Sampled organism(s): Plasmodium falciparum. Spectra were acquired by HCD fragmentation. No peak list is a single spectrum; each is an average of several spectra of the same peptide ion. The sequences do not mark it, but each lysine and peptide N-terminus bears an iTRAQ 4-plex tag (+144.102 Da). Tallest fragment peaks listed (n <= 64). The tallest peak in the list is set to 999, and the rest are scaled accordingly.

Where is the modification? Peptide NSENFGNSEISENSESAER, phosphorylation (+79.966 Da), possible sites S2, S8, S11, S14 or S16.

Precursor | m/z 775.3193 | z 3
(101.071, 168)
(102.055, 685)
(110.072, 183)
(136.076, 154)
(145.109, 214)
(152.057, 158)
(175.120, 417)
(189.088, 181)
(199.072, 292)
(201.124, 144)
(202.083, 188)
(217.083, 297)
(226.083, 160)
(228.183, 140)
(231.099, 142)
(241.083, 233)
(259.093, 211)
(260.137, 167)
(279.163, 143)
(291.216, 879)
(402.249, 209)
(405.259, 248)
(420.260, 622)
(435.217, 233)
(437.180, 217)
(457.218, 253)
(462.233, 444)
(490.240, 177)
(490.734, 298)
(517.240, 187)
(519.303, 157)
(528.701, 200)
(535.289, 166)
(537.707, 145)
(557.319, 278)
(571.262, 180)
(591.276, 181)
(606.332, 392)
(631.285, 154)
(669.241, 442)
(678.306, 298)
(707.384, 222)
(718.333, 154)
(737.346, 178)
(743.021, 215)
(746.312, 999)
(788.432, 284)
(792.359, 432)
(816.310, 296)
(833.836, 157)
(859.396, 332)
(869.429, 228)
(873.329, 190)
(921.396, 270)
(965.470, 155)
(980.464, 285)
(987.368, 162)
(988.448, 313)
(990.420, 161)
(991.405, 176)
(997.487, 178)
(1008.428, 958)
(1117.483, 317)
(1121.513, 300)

Putting the modification on S2 matches b4 at 669.241, b5 at 816.310 and b6 at 873.329; putting it on S8 does not. A modification at S2 accounts for b4 at 669.241, y9 at 1008.428 and y10 at 1121.513, whereas one at S11 does not. The signal assigned to b4 at 669.241, y7 at 792.359 and y9 at 1008.428 is compatible with S2 and not with S14. Localized to S2: NS(ph)ENFGNSEISENSESAER.

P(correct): 99%
Interpreted peaks: [(102.055, "imm. E"), (145.109, "intact tag"), (175.120, "y1"), (457.218, "b3-H3PO4"), (462.233, "y4"), (571.262, "b4-H3PO4"), (591.276, "y5"), (669.241, "b4"), (678.306, "y6"), (718.333, "b5-H3PO4"), (746.312, "y14-NH3++"), (792.359, "y7"), (816.310, "b5"), (873.329, "b6"), (921.396, "y8"), (987.368, "b7"), (990.420, "y9-H2O"), (991.405, "y9-NH3"), (1008.428, "y9"), (1121.513, "y10")]